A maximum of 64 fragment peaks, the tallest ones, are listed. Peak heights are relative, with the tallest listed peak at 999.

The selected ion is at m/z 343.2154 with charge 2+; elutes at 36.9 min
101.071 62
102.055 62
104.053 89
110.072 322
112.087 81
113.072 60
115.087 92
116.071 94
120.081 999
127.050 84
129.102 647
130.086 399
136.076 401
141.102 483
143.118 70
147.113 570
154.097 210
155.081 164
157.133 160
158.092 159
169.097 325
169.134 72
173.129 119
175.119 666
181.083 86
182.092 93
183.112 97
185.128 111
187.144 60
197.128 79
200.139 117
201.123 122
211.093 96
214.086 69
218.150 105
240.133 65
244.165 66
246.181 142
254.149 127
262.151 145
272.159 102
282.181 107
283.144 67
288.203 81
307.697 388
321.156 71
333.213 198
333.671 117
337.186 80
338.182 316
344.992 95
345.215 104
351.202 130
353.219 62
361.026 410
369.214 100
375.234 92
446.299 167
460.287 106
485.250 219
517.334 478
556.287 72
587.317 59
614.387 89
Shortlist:
1. APALSVK (confidence 0.99)
Mods: none
Molecular formula: C31H56N8O9
Error: -1.1 ppm
Backbone bonds with an ion: 6 of 6
Order not fixed by the main ion series: none
Marked peaks: 129.102: y1-H2O+, 130.086: y1-NH3+, 141.102: a2+, 147.113: y1+, 169.097: b2+, 240.133: b3+, 246.181: y2+, 254.149: internal ALS-H2O, 272.159: internal ALS, 282.181: internal PAL, 307.697: y6++, 333.213: y3+, 353.219: b4+, 369.214: internal PALS, 446.299: y4+, 517.334: y5+, 614.387: y6+

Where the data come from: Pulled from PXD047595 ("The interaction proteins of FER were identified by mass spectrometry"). organism=Arabidopsis thaliana. Experimental condition: genotype: FER-GFP transgenic; treatment: FER-GFP pull-down. Protease used: trypsin. Fragmentation was carried out by HCD, with Q Exactive Plus as the instrument.